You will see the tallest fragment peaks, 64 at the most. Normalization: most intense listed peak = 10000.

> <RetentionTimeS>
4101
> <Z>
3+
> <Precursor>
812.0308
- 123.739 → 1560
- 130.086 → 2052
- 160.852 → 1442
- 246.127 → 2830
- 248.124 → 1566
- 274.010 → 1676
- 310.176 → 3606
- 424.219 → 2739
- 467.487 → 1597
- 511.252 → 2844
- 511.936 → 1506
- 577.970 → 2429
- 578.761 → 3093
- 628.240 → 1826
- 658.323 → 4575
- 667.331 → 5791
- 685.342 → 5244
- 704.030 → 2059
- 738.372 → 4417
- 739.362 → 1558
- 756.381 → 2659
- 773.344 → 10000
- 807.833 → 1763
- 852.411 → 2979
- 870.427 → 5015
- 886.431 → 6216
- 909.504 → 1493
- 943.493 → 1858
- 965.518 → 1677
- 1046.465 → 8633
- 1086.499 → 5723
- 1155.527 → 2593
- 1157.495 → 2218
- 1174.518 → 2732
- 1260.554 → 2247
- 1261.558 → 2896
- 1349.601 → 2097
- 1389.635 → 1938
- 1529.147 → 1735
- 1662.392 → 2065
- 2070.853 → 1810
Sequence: (cam)-EGRWVANTDSSQC(cam)IDFSNYK 0.65
Precursor neutral mass: 2433.071 Da
Interpreted peaks: 130.086 y1-NH3 | 310.176 y2 | 424.219 y3 | 511.252 y4 | 578.761 b10-NH3(2+) | 658.323 y5 | 667.331 b5-H2O | 685.342 b5 | 738.372 b6-H2O | 739.362 b6-NH3 | 756.381 b6 | 773.344 y6 | 852.411 b7-H2O | 870.427 b7 | 886.431 y7 | 1046.465 y8 | 1086.499 b9 | 1155.527 b10-H2O | 1157.495 y9-NH3 | 1174.518 y9 | 1260.554 b11 | 1261.558 y10

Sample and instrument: The proteins had been digested by trypsin. Run on Orbitrap Exploris 480, fragmented with HCD.